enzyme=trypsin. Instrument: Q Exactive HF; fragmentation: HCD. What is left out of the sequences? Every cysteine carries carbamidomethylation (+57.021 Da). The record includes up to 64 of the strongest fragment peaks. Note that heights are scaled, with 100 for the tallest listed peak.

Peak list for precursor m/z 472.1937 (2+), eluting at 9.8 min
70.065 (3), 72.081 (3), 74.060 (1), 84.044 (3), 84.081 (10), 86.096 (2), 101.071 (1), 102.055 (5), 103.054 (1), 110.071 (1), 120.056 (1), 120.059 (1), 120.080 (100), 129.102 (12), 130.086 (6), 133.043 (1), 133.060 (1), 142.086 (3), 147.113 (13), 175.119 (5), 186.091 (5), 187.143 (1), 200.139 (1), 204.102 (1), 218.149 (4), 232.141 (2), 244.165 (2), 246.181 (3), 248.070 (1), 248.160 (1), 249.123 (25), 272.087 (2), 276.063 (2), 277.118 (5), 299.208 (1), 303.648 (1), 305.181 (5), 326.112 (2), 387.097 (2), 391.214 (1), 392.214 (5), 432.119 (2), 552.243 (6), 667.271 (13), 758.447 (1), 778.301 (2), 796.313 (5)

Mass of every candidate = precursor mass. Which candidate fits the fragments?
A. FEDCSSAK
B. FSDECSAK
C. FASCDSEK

Candidate A, FEDCSSAK. b and y ions with a match: 8 for A, 4 for B and 2 for C.

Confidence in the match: 99%
Labelled peaks:
m/z 120.080: imm F
m/z 249.123: a2+
m/z 147.113: y1+
m/z 667.271: y6+
m/z 129.102: y1-H2O+
m/z 84.081: imm K-NH3
m/z 552.243: y5+
m/z 130.086: y1-NH3+
m/z 305.181: y3+
m/z 277.118: b2+
m/z 102.055: imm E
m/z 796.313: y7+
m/z 392.214: y4+
m/z 218.149: y2+
m/z 84.044: imm E-H2O
m/z 276.063: internal DC
m/z 778.301: y7-H2O+
m/z 133.043: imm C(cam)
m/z 248.070: internal CS
m/z 200.139: y2-H2O+